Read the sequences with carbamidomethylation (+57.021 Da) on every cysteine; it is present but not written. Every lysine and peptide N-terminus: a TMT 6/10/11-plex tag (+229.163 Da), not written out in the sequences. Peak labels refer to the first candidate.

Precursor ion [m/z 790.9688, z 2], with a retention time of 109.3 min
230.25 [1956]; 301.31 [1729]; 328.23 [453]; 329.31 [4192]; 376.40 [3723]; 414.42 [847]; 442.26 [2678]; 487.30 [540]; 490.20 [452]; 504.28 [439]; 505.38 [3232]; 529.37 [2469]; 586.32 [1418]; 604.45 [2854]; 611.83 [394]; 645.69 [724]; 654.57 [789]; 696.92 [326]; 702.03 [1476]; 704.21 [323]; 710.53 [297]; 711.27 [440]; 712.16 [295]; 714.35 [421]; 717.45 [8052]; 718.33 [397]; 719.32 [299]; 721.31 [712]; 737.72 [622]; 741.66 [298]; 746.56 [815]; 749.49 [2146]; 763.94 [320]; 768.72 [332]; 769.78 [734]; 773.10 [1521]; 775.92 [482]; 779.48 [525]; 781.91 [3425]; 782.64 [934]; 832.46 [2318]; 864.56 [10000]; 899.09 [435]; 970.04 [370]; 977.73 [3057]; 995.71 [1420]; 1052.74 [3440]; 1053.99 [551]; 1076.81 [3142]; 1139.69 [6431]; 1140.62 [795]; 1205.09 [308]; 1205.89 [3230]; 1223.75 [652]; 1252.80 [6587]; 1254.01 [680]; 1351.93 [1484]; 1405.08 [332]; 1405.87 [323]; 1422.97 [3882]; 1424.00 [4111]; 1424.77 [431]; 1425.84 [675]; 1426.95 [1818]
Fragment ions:
  376.40 y1
  505.38 y2
  604.45 y3
  717.45 y4
  832.46 y5
  995.71 y6
  1052.74 y7
  1139.69 y8
  1252.80 y9
  329.31 b1
  442.26 b2
  529.37 b3
  586.32 b4
  749.49 b5
  864.56 b6
  977.73 b7
  1076.81 b8
  1205.89 b9
  487.30 y2-H2O
  301.31 a1
  414.42 a2
  781.91 precursor-H2O²⁺
  718.33 y4 M+1
  1140.62 y8 M+1
Best candidate: VLSGYDIVQ[+0.9840]K
Conf.: 0.99
Runners-up: none
Formula: C67[13C]8H123N13[15N]2O21
Calculated monoisotopic mass: 1579.9227 Da
Precursor mass error: +0.2 ppm
Explained intensity: 71%
Bonds covered: 9 of 9
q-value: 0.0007
Organism: Paratrimastix pyriformis
Precursor neutral mass: 1579.923 Da

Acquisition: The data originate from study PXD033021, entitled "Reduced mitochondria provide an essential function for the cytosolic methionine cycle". Sample organism: Paratrimastix pyriformis. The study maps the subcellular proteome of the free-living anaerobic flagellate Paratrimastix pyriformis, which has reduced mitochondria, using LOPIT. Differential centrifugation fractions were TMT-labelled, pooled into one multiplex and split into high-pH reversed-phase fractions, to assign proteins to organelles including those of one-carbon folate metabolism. Sample details: material: cells; tmt channels: differential centrifugation subcellular fractions (LOPIT). Digest: trypsin. MS/MS on Orbitrap Fusion, fragmentation by CID. Fragments were measured at unit resolution, so match them within 0.5 m/z.